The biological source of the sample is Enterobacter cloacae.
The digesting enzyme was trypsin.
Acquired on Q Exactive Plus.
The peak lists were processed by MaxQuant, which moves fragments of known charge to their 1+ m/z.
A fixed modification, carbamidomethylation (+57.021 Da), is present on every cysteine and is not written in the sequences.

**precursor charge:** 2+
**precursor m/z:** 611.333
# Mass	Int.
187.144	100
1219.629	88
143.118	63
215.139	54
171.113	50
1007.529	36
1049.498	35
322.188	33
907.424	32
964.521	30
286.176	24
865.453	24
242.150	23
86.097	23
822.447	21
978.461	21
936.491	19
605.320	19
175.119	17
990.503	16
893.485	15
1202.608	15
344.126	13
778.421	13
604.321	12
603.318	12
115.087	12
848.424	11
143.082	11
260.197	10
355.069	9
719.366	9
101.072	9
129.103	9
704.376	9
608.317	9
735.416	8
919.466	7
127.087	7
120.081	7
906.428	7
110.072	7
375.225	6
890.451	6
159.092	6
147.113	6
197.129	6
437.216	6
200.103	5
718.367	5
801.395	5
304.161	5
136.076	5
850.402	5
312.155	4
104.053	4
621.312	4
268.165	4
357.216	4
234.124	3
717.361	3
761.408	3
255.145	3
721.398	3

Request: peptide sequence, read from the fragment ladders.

The precursor ion (m/z 611.333, charge 2+) has a neutral mass of 1220.651 Da.

The y ladder begins at 19.018 (water plus a proton) and is read from the C-terminus:
y1 175.119: +156.101 = R
y2 322.188: +147.069 = F
y3 437.216: +115.028 = D
y4 608.317: +171.101 = K(+43.01)
y5 721.398: +113.081 = L/I
y6 778.421: +57.023 = G
y7 865.453: +87.032 = S
y8 936.491: +71.038 = A
y9 1007.529: +71.038 = A
Last y ion to MH+: 214.13 = a gap, perhaps L/I + T

b ions, from the N-terminus, starting at a proton (1.007):
b2 215.139: +214.132 = a gap, perhaps L/I + T
b3 286.176: +71.037 = A
b4 357.216: +71.040 = A

From these steps alone: [gap 214.132]AASGLK[Carbamyl]DFR. Leu and Ile weigh the same, so both are written L.

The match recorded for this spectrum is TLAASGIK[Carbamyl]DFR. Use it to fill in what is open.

- TL: calculated 214.132, observed 214.132
Calculated mass 1220.651 Da; observed 1220.651 Da.

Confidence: fairly confident
Fragment assignments:
* 175.119 = y1
* 322.188 = y2
* 437.216 = y3
* 608.317 = y4
* 721.398 = y5
* 778.421 = y6
* 865.453 = y7
* 936.491 = y8
* 1007.529 = y9
* 215.139 = b2
* 286.176 = b3
* 357.216 = b4
* 704.376 = y5-NH3
* 848.424 = y7-NH3
* 919.466 = y8-NH3
* 990.503 = y9-NH3
* 197.129 = b2-H2O
* 268.165 = b3-H2O
* 187.144 = a2
* 115.087 = int AA-CO
* 143.082 = int AA
* 143.118 = int GI-CO
* 171.113 = int GI
* 86.097 = immonium L/I
* 120.081 = immonium F